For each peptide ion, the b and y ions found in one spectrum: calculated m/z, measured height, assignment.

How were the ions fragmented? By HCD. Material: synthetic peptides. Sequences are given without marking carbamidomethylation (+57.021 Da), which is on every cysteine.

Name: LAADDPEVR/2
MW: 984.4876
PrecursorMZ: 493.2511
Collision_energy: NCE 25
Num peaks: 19
175.119 3 y1
185.128 63 b2
250.645 1 y4++
256.166 9 b3
274.187 5 y2
308.158 2 y5++
365.672 1 y6++
371.193 5 b4
401.190 7 y7++
403.230 1 y3
436.709 6 y8++
486.219 7 b5
500.283 41 y4
615.310 18 y5
712.315 1 b7
730.337 28 y6
801.374 100 y7
811.383 1 b8
872.411 33 y8

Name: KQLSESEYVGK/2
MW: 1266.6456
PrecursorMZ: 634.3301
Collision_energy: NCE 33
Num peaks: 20
147.113 39 y1
204.134 100 y2
257.161 21 b2
303.203 34 y3
370.245 18 b3
466.266 30 y4
483.232 3 b8++
561.277 24 b10++
570.283 12 y10++
586.320 6 b5
595.309 10 y5
682.341 24 y6
802.394 24 b7
811.383 15 y7
898.415 61 y8
965.457 25 b8
1011.499 81 y9
1064.526 16 b9
1121.547 9 b10
1139.558 34 y10

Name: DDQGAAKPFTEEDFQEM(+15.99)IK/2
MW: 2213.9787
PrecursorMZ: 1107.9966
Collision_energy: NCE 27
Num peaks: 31
147.113 4 y1
260.197 7 y2
359.120 6 b3
407.232 12 y3
416.141 17 b4
487.178 35 b5
536.275 7 y4
558.215 52 b6
664.333 4 y5
686.310 12 b7
702.799 4 b13++
765.345 5 y12++
783.363 5 b8
811.402 15 y6
829.393 20 y13++
864.911 9 y14++
904.884 6 b16++
926.429 7 y7
928.940 8 y16++
930.432 3 b9
992.970 32 y17++
1050.483 14 y18++
1160.522 6 b11
1184.514 4 y9
1285.562 6 y10
1289.564 4 b12
1404.591 14 b13
1529.683 100 y12
1551.660 5 b14
1657.778 12 y13
1679.718 4 b15

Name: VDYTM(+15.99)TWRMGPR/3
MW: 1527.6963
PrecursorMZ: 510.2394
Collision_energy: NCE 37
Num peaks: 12
175.119 100 y1
215.103 67 b2
272.172 29 y2
308.671 12 y5++
329.193 42 y3
401.711 42 y6++
452.235 63 y7++
460.234 75 y4
525.752 27 y8++
576.276 50 y9++
657.808 73 y10++
715.321 41 y11++

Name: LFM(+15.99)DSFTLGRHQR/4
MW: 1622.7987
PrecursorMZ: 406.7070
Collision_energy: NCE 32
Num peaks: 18
175.119 18 y1
220.622 2 y3++
256.153 1 y6+++
261.160 5 b2
289.835 1 y7+++
298.672 1 y4++
303.178 5 y2
327.183 33 y5++
383.725 57 y6++
408.195 4 b3
434.249 100 y7++
440.236 13 y3
507.783 20 y8++
523.222 3 b4
551.299 8 y9++
608.813 11 y10++
610.254 5 b5
682.330 3 y11++

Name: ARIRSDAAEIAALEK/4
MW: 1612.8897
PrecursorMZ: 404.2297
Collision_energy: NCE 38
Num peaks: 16
147.113 59 y1
228.146 2 b2
249.169 3 b4++
266.160 2 y5++
276.155 22 y2
292.685 1 b5++
350.198 94 b6++
385.717 27 b7++
389.239 16 y3
421.236 36 b8++
460.277 23 y4
485.757 100 b9++
531.314 19 y5
542.299 9 b10++
577.817 3 b11++
644.398 2 y6

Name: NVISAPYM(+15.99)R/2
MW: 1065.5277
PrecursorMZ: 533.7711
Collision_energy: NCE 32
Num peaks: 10
175.119 26 y1
214.119 91 b2
291.639 7 y4++
327.157 4 y5++
327.203 19 b3
414.235 2 b4
582.270 51 y4
653.308 22 y5
740.340 100 y6
853.424 79 y7

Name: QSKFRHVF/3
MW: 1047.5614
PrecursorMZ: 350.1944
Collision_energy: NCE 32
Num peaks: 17
166.086 100 y1
216.098 1 b2
265.155 13 y2
279.661 1 y4++
324.185 3 b5++
344.193 9 b3
353.195 8 y5++
392.714 11 b6++
402.214 6 y3
417.243 4 y6++
442.248 15 b7++
460.759 7 y7++
491.261 2 b4
558.315 17 y4
647.362 4 b5
705.383 18 y5
784.421 2 b6

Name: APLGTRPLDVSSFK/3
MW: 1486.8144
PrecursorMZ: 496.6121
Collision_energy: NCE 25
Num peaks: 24
147.113 3 y1
169.097 17 b2
282.181 3 b3
294.181 1 y2
298.679 1 b6++
339.203 1 b4
347.206 1 b7++
381.213 1 y3
446.742 1 y8++
461.261 1 b9++
468.245 2 y4
510.795 1 b10++
524.793 1 y9++
554.311 1 b11++
567.314 4 y5
575.317 4 y10++
596.352 1 b6
597.828 1 b12++
603.828 78 y11++
660.370 100 y12++
682.341 1 y6
708.896 19 y13++
892.477 1 y8
1194.648 1 b12